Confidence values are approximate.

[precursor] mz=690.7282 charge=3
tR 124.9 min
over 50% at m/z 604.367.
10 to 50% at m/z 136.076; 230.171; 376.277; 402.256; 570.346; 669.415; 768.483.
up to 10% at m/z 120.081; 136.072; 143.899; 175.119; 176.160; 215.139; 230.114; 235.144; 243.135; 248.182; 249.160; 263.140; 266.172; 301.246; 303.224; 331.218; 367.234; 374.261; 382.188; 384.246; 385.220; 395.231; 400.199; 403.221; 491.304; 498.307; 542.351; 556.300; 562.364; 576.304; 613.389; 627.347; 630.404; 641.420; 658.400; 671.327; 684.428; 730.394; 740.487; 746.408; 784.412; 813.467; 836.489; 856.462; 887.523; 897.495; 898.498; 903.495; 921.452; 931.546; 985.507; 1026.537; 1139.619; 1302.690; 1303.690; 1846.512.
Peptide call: [TMT6plex]-TAPAVVYIEILDRHPF
How sure: almost certain
PTMs: a TMT 6/10/11-plex tag on the N-terminus | Formula: C95[13C]4H153N22[15N]O25 | Calculated monoisotopic mass: 2069.1513 Da | Error: +5.6 ppm | Matched intensity: 52% | Bond coverage: 13 of 15 | Source protein: Serine protease HTRA2, mitochondrial (Htra2, Q9JIY5) | Position in protein: 157-172 | Taxon: Mus musculus | Neutral mass: 2069.163 Da | Specificity: one end was not made by the enzyme | Residues the ladder does not order: P3-A4, P15-F16
Peaks accounted for:
mz,ion
669.415,b5
136.076,immonium Y
570.346,b4
230.171,whole tag
768.483,b6
402.256,b2
263.140,y2
641.420,a5
1026.537,y8
556.300,y4
931.546,b7
120.081,immonium F
542.351,a4
784.412,y6
897.495,y7
1139.619,y9
243.135,int. IE
385.220,int. LDR
400.199,y3
331.218,b1
671.327,y5
215.139,int. IE-CO
374.261,a2
382.188,y3-H2O
498.307,int. ILDR
740.487,a6
1302.690,y10
367.234,int. PAVV
384.246,b2-H2O
303.224,a1

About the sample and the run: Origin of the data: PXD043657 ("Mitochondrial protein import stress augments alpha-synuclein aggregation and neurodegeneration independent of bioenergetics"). The biological source of the sample is Mus musculus. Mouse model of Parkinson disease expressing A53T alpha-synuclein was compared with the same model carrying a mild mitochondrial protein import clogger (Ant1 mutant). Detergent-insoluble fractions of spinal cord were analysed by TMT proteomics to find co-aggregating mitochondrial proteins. Protease used: trypsin. The instrument was Orbitrap Fusion Lumos.